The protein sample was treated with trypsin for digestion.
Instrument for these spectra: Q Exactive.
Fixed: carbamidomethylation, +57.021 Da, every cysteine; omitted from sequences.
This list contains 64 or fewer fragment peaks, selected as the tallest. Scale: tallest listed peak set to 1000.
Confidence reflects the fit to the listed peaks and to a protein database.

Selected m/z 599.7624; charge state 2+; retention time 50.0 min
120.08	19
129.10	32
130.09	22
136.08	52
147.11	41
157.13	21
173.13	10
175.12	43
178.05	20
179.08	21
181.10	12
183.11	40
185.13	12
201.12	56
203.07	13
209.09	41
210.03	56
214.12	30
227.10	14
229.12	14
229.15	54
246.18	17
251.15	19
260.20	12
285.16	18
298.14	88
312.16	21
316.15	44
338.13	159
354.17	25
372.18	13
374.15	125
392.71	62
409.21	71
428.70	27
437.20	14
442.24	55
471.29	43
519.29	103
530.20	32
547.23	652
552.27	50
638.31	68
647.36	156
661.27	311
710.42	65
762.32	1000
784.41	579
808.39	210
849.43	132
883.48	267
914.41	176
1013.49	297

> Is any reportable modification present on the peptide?
Yes. Modification list: cyclisation to pyroglutamate on the N-terminus.

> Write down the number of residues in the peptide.
10 residues in total.

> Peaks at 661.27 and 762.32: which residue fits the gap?
A gap of 101.05 fits threonine (T), residue mass 101.05.

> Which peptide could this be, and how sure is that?
[Gln->pyro-Glu]-QPEVTNPCDR
P(correct): 0.99

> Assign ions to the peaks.
175.12 (y1), 547.23 (y4), 661.27 (y5), 762.32 (y6), 209.09 (b2), 338.13 (b3), 437.20 (b4), 530.20 (y4-NH3), 181.10 (a2), 409.21 (a4), 173.13 (internal VT-CO), 183.11 (internal VT-H2O), 201.12 (internal VT), 227.10 (internal PE), 229.12 (internal EV), 638.31 (internal PEVTNP)

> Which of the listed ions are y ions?
y1, y4, y5 and y6.

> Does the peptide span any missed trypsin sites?
There are none.